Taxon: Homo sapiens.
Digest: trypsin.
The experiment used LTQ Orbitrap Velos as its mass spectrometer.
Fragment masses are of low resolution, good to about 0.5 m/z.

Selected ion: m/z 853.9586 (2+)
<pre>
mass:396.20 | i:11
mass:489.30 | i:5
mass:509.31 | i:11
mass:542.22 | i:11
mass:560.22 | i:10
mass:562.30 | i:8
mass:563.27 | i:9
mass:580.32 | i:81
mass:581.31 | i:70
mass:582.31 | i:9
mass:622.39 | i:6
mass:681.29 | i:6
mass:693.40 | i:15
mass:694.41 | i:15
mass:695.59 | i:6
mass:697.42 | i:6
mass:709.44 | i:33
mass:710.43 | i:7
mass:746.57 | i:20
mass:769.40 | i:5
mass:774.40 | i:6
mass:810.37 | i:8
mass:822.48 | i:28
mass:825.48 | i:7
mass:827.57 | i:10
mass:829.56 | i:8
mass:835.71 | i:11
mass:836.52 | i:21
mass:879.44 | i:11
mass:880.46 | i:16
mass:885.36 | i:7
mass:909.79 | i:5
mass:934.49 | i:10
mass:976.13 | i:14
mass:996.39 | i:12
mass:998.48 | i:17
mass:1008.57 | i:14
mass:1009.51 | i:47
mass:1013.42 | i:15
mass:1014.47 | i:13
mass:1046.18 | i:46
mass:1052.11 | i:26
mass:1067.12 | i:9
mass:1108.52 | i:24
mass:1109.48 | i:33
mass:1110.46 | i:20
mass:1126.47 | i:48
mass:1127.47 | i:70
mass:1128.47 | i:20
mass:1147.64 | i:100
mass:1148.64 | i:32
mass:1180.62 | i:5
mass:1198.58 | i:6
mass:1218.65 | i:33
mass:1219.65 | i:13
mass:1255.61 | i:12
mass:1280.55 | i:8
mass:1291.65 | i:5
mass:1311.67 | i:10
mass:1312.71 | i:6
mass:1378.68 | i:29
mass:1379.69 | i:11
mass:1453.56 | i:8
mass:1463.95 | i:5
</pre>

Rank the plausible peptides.
#1 NTLC(cam)APEVISLINTR(+6) 0.90

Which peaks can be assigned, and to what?
396.20 y3, 489.30 b4, 509.31 y4, 542.22 b5-18, 560.22 b5, 622.39 y5, 709.44 y6, 710.43 y6 isotope, 746.57 y13^2+, 769.40 b7-17, 822.48 y7, 885.36 b8, 998.48 b9, 1147.64 y10, 1148.64 y10 isotope, 1180.62 b11-18, 1198.58 b11, 1218.65 y11, 1219.65 y11 isotope, 1311.67 b12, 1312.71 b12 isotope, 1378.68 y12, 1379.69 y12 isotope

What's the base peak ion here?
m/z 1147.64 is due to y10, that is, the last 10 residues (PEVISLINTR), charge 1+.

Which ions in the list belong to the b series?
b4, b5, b8, b9, b11 and b12.

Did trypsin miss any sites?
Count: 0.

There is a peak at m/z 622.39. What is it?
You are looking at y5 at m/z 622.39, which corresponds to the last 5 residues (LINTR), charge 1+.